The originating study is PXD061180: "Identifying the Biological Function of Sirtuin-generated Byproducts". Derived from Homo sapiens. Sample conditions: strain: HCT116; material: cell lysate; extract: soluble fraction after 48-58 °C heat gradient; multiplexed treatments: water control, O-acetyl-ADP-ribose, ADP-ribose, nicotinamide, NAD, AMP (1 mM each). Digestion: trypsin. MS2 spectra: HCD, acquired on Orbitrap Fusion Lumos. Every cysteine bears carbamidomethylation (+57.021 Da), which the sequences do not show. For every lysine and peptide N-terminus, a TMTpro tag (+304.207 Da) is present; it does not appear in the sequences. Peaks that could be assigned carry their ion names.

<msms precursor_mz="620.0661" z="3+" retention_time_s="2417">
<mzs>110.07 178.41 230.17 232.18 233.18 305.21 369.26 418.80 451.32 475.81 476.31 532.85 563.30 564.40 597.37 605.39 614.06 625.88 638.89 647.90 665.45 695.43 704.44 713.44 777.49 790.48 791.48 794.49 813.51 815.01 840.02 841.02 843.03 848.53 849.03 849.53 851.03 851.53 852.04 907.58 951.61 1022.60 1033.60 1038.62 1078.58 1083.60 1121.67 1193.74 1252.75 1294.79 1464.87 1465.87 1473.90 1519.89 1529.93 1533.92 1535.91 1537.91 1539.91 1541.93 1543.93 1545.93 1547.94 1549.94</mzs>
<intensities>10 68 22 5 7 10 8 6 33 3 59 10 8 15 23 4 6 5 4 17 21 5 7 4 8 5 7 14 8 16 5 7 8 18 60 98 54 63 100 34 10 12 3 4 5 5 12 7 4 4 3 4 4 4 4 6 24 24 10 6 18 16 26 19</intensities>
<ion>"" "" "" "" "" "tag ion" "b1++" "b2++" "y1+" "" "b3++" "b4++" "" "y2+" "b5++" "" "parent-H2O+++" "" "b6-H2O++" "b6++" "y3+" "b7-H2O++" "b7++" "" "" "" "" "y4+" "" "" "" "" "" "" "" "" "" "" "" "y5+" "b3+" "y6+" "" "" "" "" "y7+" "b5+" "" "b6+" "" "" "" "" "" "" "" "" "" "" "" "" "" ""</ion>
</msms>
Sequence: KVDLETLK, confident
Elemental formula: C66[13C]21H151N13[15N]6O23
Calculated mass: 1857.1757 Da
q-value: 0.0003
From protein: Remodeling and spacing factor 1 (RSF1, Q96T23)
Species: Homo sapiens
Neutral mass: 1857.176 Da
Residues the ladder does not order: none